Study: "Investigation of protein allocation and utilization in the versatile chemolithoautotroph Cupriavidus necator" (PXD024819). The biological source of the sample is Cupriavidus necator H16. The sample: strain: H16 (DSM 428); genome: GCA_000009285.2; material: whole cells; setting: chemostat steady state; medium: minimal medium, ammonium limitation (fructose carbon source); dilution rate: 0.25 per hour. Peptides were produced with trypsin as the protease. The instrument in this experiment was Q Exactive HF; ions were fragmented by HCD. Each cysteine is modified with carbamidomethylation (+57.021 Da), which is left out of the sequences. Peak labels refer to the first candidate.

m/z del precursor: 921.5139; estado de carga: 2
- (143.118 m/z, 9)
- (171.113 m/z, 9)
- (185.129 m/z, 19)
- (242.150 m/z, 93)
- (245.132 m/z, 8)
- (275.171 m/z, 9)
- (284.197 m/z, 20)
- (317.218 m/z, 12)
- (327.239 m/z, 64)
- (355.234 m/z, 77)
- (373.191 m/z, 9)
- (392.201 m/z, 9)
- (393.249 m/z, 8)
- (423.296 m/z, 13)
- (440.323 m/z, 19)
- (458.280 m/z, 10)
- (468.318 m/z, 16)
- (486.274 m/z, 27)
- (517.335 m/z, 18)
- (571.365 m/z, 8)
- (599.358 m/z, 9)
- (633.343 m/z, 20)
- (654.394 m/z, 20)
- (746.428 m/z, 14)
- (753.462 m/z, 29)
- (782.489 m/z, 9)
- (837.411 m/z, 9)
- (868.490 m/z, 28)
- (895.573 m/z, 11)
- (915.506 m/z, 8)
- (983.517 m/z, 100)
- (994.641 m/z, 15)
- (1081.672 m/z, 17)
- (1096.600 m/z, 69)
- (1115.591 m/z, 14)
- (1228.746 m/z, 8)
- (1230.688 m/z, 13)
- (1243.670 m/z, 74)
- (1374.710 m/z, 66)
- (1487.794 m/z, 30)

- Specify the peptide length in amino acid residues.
  Number of residues: 17.

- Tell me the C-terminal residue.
  K, that is, lysine.

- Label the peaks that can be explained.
  317.218 -> y3+ +GLK; 517.335 -> y5+ +SL; 654.394 -> y6+ +H; 753.462 -> y7+ +V; 868.490 -> y8+ +D; 983.517 -> y9+ +N(deam); 1096.600 -> y10+ +I; 1243.670 -> y11+ +F; 1374.710 -> y12+ +M; 1487.794 -> y13+ +L; 185.129 -> b2+ +IA; 242.150 -> b3+ +G; 355.234 -> b4+ +L; 468.318 -> b5+ +L; 599.358 -> b6+ +M; 746.428 -> b7+ +F; 327.239 -> a4+; 440.323 -> a5+; 571.365 -> a6+; 143.118 -> internal GL-CO; 171.113 -> internal GL; 245.132 -> internal LM; 284.197 -> internal GLL; 392.201 -> internal LMF

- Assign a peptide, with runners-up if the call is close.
  * IAGLLMFIN(deam)DVHSLGLK, probability 99%

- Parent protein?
  ABC transporter substrate-binding protein (H16_A3660, Q0K5K4), residues 252 to 268.

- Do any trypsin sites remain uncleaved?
  Count: 0.

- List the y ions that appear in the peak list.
  y3, y5, y6, y7, y8, y9, y10, y11, y12 and y13.

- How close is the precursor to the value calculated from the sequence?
  Theoretical m/z 921.5133; mass error +0.6 ppm.